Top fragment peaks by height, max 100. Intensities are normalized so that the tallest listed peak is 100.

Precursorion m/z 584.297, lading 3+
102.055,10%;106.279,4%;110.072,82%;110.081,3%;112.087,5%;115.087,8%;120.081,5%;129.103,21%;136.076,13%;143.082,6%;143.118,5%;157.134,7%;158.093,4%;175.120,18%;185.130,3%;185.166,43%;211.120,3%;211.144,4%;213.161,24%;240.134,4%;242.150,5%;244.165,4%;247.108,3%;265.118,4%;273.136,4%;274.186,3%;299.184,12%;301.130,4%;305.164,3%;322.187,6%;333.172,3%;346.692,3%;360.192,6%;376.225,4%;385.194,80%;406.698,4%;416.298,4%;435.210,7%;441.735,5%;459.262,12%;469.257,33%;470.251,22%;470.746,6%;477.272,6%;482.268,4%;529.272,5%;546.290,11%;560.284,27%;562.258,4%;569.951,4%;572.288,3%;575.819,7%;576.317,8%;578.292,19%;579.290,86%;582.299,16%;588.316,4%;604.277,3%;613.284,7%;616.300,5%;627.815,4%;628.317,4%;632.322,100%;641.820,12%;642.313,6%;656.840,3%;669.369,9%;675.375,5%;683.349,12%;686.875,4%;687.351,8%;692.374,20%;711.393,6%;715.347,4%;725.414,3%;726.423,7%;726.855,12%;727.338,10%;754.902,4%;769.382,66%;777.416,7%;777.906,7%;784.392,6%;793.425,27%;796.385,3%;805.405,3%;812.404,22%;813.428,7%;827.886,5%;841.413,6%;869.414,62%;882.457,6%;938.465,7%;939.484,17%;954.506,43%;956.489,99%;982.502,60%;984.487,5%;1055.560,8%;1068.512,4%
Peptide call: AARPGETEGIHYFFR - confident, 99%
Modifications: none | Chemical formula: C80H115N23O22 | Intensity explained: 58% | Bonds covered: 11 of 14 | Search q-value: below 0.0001 | Protein's organism: Acididesulfobacillus acetoxydans | Order taken from the database: P4-E6
Annotated peaks: 175.120: y1+, 322.187: y2+, 469.257: y3+, 632.322: y4+, 769.382: y5+, 385.194: y5++, 882.457: y6+, 441.735: y6++, 939.484: y7+, 470.251: y7++, 1068.512: y8+, 726.855: y12++, 143.082: b2+, 299.184: b3+, 582.299: b6+, 683.349: b7+, 812.404: b8+, 406.698: b8++, 869.414: b9+, 435.210: b9++, 982.502: b10+, 560.284: b11++, 641.820: b12++, 715.347: b13++, 158.093: y1-NH3+, 305.164: y2-NH3+, 796.385: y13-NH3++, 333.172: b7-H2O++, 115.087: a2+, 784.392: a8+, 841.413: a9+, 954.506: a10+, 578.292: precursor-H2O+++, 273.136: int. HY-CO, 301.130: int. HY, 102.055: Imm-E, 110.072: Imm-H, 112.087: Imm-R-NH3, 120.081: Imm-F, 136.076: Imm-Y
Likely also present: IVYTIPYGSR (2+, m/z 584.82): 213.161: b2+, 376.225: b3+, 477.272: b4+, 579.290: y5+, 692.374: y6+, 793.425: y7+, 956.489: y8+, 1055.560: y9+

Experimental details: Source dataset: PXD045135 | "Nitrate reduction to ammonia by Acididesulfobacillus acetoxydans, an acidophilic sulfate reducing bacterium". The origin of the sample is Acididesulfobacillus acetoxydans. Sample conditions: strain: DSM 29876; material: cells; medium: anoxic basal medium with glycerol and yeast extract; time: mid-exponential phase; treatment: nitrate as electron acceptor (20 mM nitrate). Proteolysis was carried out with trypsin. Acquisition: HCD on Orbitrap Exploris 480.